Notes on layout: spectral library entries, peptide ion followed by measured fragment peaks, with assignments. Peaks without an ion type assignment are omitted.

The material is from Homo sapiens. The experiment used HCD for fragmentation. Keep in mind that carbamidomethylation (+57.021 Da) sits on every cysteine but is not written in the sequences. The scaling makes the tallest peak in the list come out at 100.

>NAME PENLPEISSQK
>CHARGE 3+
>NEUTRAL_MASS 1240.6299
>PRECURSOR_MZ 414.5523
mz	Height [%]	Annotation
129.103	19	y1-H2O
130.087	3	y1-NH3
147.113	12	y1
173.130	2	internal-IS-CO
175.072	3	internal-SS
199.109	12	a2
200.142	4	internal-NL-CO
201.125	4	internal-IS
216.099	4	internal-SQ
227.103	40	b2
228.134	3	internal-NL
257.163	5	y2-H2O
258.145	19	y2-NH3
275.173	11	y2
281.665	3	y5²⁺
313.151	2	a3
341.147	84	b3
362.206	22	y3
385.708	9	y7-H2O²⁺
394.714	9	y7²⁺
426.236	45	a4
431.229	9	y4-H2O
437.204	15	b4-NH3
449.237	95	y4
454.231	100	b4
523.288	2	a5
551.289	3	b5
562.322	44	y5
652.334	5	a6
663.303	11	b6-NH3
673.351	17	y6-H2O
680.329	29	b6
691.360	15	y6
Confidence in the match: very strong

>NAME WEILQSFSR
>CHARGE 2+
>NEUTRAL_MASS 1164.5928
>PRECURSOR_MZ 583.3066
mz	Height [%]	Annotation
159.092	38	imm W
175.120	4	y1
262.151	2	y2
288.135	23	a2
316.130	81	b2
409.220	4	y3
429.215	18	b3
496.253	26	y4
574.793	9	p-NH3²⁺
607.290	10	y5-NH3
624.313	56	y5
737.396	68	y6
850.480	100	y7
961.522	14	y8-H2O
979.524	37	y8
Confidence in the match: very strong

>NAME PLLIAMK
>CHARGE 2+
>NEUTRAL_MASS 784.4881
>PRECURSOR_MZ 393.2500
mz	Height [%]	Annotation
129.102	24	y1-H2O
130.086	18	y1-NH3
147.113	27	y1
175.090	2	internal-AM-CO
183.149	95	a2
185.128	4	internal-IA
199.180	11	internal-LL-CO
203.085	2	internal-AM
211.144	48	b2
227.175	17	internal-LL
228.176	2	internal-LL isotope
260.142	4	y2-H2O
278.153	29	y2
298.212	25	internal-LIA
316.168	4	internal-IAM
324.228	21	b3
340.259	6	internal-LLI
349.190	43	y3
409.318	4	a4
411.295	7	internal-LLIA
429.252	8	internal-LIAM
437.312	8	b4
462.274	28	y4
480.354	7	a5
508.350	13	b5
575.358	100	y5
688.441	69	y6
Confidence in the match: very strong